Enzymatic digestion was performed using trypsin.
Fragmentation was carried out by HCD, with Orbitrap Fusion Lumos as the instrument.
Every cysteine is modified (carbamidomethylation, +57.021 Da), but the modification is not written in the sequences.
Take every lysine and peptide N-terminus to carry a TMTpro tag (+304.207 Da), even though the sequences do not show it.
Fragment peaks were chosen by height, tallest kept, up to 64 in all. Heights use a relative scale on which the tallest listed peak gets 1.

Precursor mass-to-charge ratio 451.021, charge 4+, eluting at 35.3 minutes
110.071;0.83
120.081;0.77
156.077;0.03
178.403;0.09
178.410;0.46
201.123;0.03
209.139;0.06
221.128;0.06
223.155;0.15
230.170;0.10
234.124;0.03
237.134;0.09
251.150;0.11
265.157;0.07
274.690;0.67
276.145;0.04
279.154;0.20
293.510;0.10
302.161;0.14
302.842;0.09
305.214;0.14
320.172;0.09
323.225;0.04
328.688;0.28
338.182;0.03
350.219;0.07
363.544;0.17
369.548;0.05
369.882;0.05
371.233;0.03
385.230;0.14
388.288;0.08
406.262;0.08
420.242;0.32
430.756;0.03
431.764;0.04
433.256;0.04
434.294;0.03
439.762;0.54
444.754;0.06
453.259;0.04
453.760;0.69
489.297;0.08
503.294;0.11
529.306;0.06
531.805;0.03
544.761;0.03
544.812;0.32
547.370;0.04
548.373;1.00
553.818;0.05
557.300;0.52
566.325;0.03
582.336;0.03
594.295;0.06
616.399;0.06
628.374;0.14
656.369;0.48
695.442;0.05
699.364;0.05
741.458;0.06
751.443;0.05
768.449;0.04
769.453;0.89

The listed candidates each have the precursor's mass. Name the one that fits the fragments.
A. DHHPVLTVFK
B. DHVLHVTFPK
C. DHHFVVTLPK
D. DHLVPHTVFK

B

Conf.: 99%
Ion assignments:
- immonium H, 110.071
- immonium F, 120.081
- VT internal, 201.123
- HV-CO internal, 209.139
- LH-CO internal, 223.155
- HV internal, 237.134
- LH internal, 251.150
- y2++, 274.690
- b2++, 279.154
- b5+++, 302.842
- tag ion, 305.214
- HVT-H2O internal, 320.172
- b3++, 328.688
- HVT internal, 338.182
- HVL internal, 350.219
- b7+++, 369.548
- b7+++ M+1, 369.882
- b4++, 385.230
- b1, 420.242
- y1-NH3, 434.294
- b5-H2O++, 444.754
- b5++, 453.760
- b6++, 503.294
- a2, 529.306
- b7-H2O++, 544.812
- y2, 548.373
- b7++, 553.818
- b2, 557.300
- a3, 628.374
- b3, 656.369
- y3, 695.442
- a4, 741.458
- b4-H2O, 751.443
- b4, 769.453